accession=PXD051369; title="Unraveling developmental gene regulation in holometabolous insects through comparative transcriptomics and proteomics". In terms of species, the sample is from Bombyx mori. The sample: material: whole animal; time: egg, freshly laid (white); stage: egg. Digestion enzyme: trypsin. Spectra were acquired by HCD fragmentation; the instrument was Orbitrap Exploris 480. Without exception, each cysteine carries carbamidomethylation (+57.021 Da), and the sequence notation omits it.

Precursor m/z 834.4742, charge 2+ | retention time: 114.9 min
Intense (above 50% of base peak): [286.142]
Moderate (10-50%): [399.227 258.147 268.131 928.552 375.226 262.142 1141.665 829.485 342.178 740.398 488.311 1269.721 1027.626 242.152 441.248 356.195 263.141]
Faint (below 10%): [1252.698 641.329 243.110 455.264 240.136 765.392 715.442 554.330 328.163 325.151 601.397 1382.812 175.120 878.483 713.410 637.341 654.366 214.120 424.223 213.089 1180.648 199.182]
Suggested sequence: (fo)-GSIIQNVVNNLIIDK
Estimated confidence: 80%
Alternatives: GS(fo)IIQNVVNNLIIDK 5%
Neutral mass: 1666.934 Da
Matched peaks for the first candidate: b3 286.142, b4 399.227, a3 258.147, b3-H2O 268.131, y8 928.552, y3 375.226, y2 262.142, y10 1141.665, y7 829.485, int. QNV 342.178, b7 740.398, y4 488.311, y11 1269.721, y9 1027.626, int. IQ 242.152, int. QNVV 441.248, int. IQN 356.195, y11-NH3 1252.698, b6 641.329, int. QN 243.110, int. IQNV 455.264, y6 715.442, int. VNN 328.163, y5 601.397, y12 1382.812, int. NV 214.120, b11 1180.648